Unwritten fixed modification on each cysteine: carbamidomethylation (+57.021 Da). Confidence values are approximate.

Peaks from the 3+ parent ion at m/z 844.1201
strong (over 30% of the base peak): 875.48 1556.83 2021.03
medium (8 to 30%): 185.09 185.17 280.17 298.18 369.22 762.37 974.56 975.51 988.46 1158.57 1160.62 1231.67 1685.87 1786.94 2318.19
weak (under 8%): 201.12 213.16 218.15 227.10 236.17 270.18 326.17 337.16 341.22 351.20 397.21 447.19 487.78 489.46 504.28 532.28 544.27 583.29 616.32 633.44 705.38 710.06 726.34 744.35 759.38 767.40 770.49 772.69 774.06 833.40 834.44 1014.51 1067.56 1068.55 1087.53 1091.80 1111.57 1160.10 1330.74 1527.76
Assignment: VIPSIAYTEPEVAWVGLTEKEAK
ID confidence: 99%
Modifications: none
Chemical formula: C117H184N26O36
Theoretical neutral mass: 2529.3367 Da
Mass error: +0.7 ppm
Intensity explained: 81%
Cleavages seen: 13 of 22
Precursor neutral mass: 2529.338 Da
What each peak is: 218.15 is y2 +AK, 705.38 is y6, 875.48 is y8 +GL, 974.56 is y9 +V, 487.78 is y9(2+), 1160.62 is y10 +W, 1231.67 is y11 +A, 1330.74 is y12 +V, 1685.87 is y15 +EPE, 1786.94 is y16 +T, 975.51 is y17(2+) +Y, 2021.03 is y18 +A, 1067.56 is y19(2+) +I, 2318.19 is y21 +PS, 213.16 is b2 +VI, 1556.83 is b14, 201.12 is y2-NH3, 834.44 is y15-H2O(2+), 185.17 is a2, 185.09 is PS internal, 227.10 is EP internal, 270.18 is VGL internal, 280.17 is IPS-H2O internal, 298.18 is IPS internal, 326.17 is PEV internal, 369.22 is PSIA internal, 397.21 is PEVA internal, 532.28 is PSIAY internal, 583.29 is PEVAW internal

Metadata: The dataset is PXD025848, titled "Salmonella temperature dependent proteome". The biological material was derived from Salmonella enterica subsp. enterica serovar Typhimurium str. 14028S. The study examines how Salmonella Typhimurium adapts its proteome to growth outside the host, combining nutrient-rich (LB) or minimal (PCN) medium with growth temperatures from 8 °C to 37 °C. Whole-cell lysates of wild-type cultures at late-log phase were analysed by label-free quantification, with three biological replicates per condition. Each lower temperature was compared with 37 °C in the same medium. Sample conditions: strain: 14028s (NCTC 12023); genotype: wild type; material: whole cell lysate; treatment: growth temperature 20 °C; medium: LB medium. The proteins underwent trypsin digestion. The mass spectrometer was Q Exactive.